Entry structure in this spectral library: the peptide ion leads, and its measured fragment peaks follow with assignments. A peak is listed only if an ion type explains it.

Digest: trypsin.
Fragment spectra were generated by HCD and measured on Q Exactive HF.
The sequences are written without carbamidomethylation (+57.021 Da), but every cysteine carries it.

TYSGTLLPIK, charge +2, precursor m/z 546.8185
828.52 / 2469 = y8
810.51 / 242 = y8-H2O
741.49 / 472 = y7
684.46 / 104 = y6
605.29 / 129 = b6-H2O
470.33 / 536 = y4
359.19 / 557 = internal SGTL
357.25 / 3625 = y3
339.24 / 174 = y3-H2O
272.16 / 182 = internal GTL
265.12 / 998 = b2
260.20 / 377 = y2
254.15 / 222 = internal GTL-H2O
251.10 / 136 = internal YS
246.11 / 408 = internal SGT
237.12 / 9999 = a2
228.10 / 222 = internal SGT-H2O
227.18 / 115 = internal LL
223.11 / 211 = internal YS-CO
215.14 / 107 = internal TL
211.14 / 726 = internal LP
199.18 / 202 = internal LL-CO
187.14 / 123 = internal TL-CO
183.15 / 794 = internal LP-CO
159.08 / 121 = internal GT
147.11 / 1189 = y1
136.08 / 2624 = Y immonium
130.09 / 445 = y1-NH3
129.10 / 530 = y1-H2O
Estimated probability: 0.99

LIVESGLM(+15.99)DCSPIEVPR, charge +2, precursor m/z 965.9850
1476.66 / 3730 = y13
1412.68 / 2290 = y13-CH4SO
1389.62 / 2510 = y12
1219.53 / 4177 = y10
1072.50 / 4404 = y9
957.48 / 4480 = y8
797.45 / 2531 = y7
710.41 / 5693 = y6
500.28 / 3159 = y4
371.24 / 6303 = y3
326.24 / 1712 = b3
272.17 / 9189 = y2
229.12 / 1799 = internal VE
227.18 / 9999 = b2
213.16 / 1614 = internal IV
199.18 / 7987 = a2
175.12 / 1964 = y1
171.11 / 1786 = internal GL
Estimated probability: 0.99

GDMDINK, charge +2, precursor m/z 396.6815
620.31 / 3698 = y5
489.27 / 6032 = y4
475.19 / 279 = internal DMDI
472.24 / 223 = y4-NH3
401.11 / 442 = b4-H2O
374.24 / 2946 = y3
362.10 / 277 = internal DMD
360.16 / 532 = internal MDI
343.16 / 322 = internal DIN
310.66 / 535 = y5++
286.09 / 1127 = b3-H2O
261.16 / 7235 = y2
247.07 / 2885 = internal DM
244.13 / 2513 = y2-NH3
243.14 / 614 = y2-H2O
229.12 / 1268 = internal DI
228.13 / 721 = internal IN
219.08 / 2904 = internal DM-CO
201.12 / 2046 = internal DI-CO
200.14 / 221 = internal IN-CO
173.06 / 4077 = b2
147.11 / 2989 = y1
145.06 / 4719 = a2
130.09 / 1819 = y1-NH3
129.10 / 5993 = y1-H2O
104.05 / 9999 = M immonium
Estimated probability: 0.99